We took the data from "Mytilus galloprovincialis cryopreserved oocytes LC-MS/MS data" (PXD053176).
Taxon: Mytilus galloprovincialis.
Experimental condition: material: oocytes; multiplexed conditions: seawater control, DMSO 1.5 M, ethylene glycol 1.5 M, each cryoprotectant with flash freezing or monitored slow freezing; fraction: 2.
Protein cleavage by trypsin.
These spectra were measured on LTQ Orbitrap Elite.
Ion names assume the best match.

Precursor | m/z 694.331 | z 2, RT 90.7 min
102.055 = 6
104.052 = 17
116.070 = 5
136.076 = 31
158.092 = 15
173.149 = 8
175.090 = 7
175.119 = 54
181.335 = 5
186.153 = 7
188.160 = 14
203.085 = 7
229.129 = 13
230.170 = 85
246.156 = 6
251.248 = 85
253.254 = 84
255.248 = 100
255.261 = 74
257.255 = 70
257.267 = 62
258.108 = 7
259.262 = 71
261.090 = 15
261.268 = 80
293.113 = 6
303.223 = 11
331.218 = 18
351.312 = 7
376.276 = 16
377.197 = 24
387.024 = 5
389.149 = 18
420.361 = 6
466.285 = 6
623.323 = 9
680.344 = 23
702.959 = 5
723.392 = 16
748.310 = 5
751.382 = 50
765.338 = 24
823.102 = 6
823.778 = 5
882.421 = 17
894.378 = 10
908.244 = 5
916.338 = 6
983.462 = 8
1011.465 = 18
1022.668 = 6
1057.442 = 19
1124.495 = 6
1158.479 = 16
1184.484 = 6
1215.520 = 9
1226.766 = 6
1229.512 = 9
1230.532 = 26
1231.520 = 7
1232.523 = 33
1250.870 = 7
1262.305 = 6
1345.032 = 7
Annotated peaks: y1 +R 175.12 | y2 +A 246.16 | y3 +M 377.20 | y7 765.34 | y8 +E 894.38 | y9 +Y 1057.44 | b1 +(+229.16)-T 331.22 | b3 +YE 623.32 | b4 +G 680.34 | b5 +A 751.38 | b6 +M 882.42 | b7 +E 1011.47 | y1-NH3 158.09 | y2-NH3 229.13 | y7-NH3 748.31 | b8-H2O 1124.50 | a1 303.22 | a2 466.29 | a5 723.39 | int(EGA) 258.11 | int(EGAM) 389.15 | imm E 102.06 | imm M 104.05 | imm Y 136.08 | whole tag 230.17
Putative peptide: (+229.16)-TYEGAMEMAR, firm
Modified residues: a TMT 6/10/11-plex tag on the N-terminus; Theoretical neutral mass: 1386.6475 Da; Source protein: Uncharacterized protein (MGAL_10B028229, A0A8B6HCM0); Protein positions: 92-101; Measured neutral mass: 1386.647 Da; Stretches of unproven order: none